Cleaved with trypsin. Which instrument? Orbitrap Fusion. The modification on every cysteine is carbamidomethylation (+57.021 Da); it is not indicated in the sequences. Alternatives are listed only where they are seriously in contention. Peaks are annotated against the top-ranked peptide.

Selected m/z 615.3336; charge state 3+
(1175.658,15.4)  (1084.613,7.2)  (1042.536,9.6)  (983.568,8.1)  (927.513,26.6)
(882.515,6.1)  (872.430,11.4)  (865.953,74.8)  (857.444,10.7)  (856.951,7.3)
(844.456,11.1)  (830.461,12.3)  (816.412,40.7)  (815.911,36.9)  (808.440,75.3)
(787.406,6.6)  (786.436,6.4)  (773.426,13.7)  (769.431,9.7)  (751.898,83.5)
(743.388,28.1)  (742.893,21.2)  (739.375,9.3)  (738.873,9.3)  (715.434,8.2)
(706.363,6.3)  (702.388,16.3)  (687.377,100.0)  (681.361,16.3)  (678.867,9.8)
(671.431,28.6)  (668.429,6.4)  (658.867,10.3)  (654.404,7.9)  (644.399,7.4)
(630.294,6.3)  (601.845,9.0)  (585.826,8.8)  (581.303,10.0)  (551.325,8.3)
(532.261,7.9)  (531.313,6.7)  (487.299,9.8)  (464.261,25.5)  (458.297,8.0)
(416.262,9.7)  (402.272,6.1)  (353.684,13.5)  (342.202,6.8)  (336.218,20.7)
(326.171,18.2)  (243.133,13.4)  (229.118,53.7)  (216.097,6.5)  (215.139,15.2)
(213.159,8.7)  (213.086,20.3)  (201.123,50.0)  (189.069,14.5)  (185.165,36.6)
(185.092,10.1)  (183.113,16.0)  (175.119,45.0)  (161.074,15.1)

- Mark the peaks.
  175.119: y1+ +R
671.431: y5+
336.218: y5++
551.325: y9++
601.845: y10++ +T
658.867: y11++ +N
687.377: y12++ +G
751.898: y13++ +E
808.440: y14++ +I
865.953: y15++ +D
229.118: b2+ +ID
342.202: b3+ +I
654.404: y5-NH3+
769.431: y6-NH3+
882.515: y7-NH3+
983.568: y8-NH3+
1084.613: y9-NH3+
678.867: y12-NH3++
742.893: y13-H2O++
743.388: y13-NH3++
856.951: y15-H2O++
857.444: y15-NH3++
201.123: a2+
185.165: internal-VI-CO
213.159: internal-VI
215.139: internal-TL
216.097: internal-NT
243.133: internal-IE

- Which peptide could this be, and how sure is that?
  * IDIEGNTTTLDQVIRR 99%

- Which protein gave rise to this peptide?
  Outer membrane protein assembly factor BamA (bamA, Q5LSU6, Ruegeria pomeroyi), residues 374 to 389.

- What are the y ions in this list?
  y1, y5, y9, y10, y11, y12, y13, y14 and y15.

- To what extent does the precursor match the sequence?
  The mass error is -0.5 ppm, as the calculated m/z is 615.3339.